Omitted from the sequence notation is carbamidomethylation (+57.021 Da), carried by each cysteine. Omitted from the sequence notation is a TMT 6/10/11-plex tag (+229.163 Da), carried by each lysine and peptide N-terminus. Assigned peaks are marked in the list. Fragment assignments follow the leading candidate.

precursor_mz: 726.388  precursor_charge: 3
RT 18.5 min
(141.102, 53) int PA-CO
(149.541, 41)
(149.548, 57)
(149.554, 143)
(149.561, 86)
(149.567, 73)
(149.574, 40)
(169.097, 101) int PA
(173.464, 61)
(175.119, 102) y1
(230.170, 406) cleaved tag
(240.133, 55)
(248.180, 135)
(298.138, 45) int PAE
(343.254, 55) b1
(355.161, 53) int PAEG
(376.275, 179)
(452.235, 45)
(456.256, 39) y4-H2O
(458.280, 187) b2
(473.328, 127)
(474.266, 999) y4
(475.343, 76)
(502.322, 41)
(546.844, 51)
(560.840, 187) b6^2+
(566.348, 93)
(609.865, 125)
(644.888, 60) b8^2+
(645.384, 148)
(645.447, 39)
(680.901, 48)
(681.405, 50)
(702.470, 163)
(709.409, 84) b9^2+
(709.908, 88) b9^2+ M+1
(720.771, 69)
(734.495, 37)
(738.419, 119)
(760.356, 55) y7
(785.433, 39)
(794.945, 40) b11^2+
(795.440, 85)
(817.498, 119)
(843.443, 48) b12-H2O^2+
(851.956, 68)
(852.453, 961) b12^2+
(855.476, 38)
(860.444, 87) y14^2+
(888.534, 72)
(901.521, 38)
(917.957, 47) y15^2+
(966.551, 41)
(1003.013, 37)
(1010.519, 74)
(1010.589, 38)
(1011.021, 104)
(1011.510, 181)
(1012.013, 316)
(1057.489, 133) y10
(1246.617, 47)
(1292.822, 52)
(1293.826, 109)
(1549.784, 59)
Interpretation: LDFASKPAEGNDPTTR (0.99)
Calculated monoisotopic mass: 2176.1530 Da; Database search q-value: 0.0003; Source protein: RRM domain-containing protein (CTHT_0060190, G0SEZ0); Protein positions: 378-393; Measured neutral mass: 2176.142 Da; Residues whose order the peaks leave open: F3-K6, P7-A8, G10-N11, P13-T15

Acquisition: Origin (species): Thermochaetoides thermophila. Experimental condition: strain: CGMCC 3.17990; material: mycelium; medium: CCM medium; time: 3 days growth; temperature: 30, 50 and 55 °C mixed in one TMT set; fraction: 1. Proteins were digested with trypsin. Peptides were fragmented with HCD and the spectra were recorded on Q Exactive Plus.